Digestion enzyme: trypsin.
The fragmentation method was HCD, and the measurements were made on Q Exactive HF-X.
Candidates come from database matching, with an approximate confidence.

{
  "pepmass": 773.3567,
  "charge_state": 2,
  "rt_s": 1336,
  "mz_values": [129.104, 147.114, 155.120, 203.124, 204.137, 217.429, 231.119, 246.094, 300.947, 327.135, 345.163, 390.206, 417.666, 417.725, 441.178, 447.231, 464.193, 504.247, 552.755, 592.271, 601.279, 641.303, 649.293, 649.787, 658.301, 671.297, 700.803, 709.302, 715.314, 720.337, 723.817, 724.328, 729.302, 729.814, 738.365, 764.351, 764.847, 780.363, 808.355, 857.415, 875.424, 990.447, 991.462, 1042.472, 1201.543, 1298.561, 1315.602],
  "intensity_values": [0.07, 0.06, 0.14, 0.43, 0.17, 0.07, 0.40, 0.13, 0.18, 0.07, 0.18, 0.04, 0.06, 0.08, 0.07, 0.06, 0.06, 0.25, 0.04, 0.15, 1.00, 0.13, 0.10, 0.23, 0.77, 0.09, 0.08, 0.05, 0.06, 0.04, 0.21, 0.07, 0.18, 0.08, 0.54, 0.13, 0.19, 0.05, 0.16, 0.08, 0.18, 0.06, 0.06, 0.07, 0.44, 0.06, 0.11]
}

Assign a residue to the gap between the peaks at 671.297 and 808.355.
The spacing of 137.058 matches histidine (H), whose residue mass is 137.059.

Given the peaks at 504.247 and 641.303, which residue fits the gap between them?
The peaks are 137.056 apart, matching histidine (H) with residue mass 137.059.

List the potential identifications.
VMNPNDHPHGGGEGK
Probability: 99%

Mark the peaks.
{"y1": 147.114, "y2": 204.137, "y4": 390.206, "y5": 447.231, "y6": 504.247, "y7": 641.303, "y8": 738.365, "y9": 875.424, "y10": 990.447, "y11 2+": 552.755, "y12": 1201.543, "y12 2+": 601.279, "y13": 1315.602, "y13 2+": 658.301, "y14 2+": 723.817, "b2": 231.119, "b3": 345.163, "b6": 671.297, "b7": 808.355, "b9": 1042.472, "y1-H2O": 129.104, "y8-H2O": 720.337, "y9-H2O": 857.415, "y12-H2O 2+": 592.271, "y13-NH3": 1298.561, "y13-H2O 2+": 649.293, "y13-NH3 2+": 649.787, "y14-NH3 2+": 715.314, "a2": 203.124, "parent-H2O 2+": 764.351, "parent-NH3 2+": 764.847, "MN internal": 246.094, "PND internal": 327.135, "NPND internal": 441.178, "PNDH internal": 464.193}

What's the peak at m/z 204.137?
You are looking at y2 at m/z 204.137, which corresponds to the last 2 residues (GK), charge 1+.

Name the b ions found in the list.
b2, b3, b6, b7 and b9.

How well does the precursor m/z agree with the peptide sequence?
Using the theoretical m/z of 773.3468, one obtains an error of +12.8 ppm.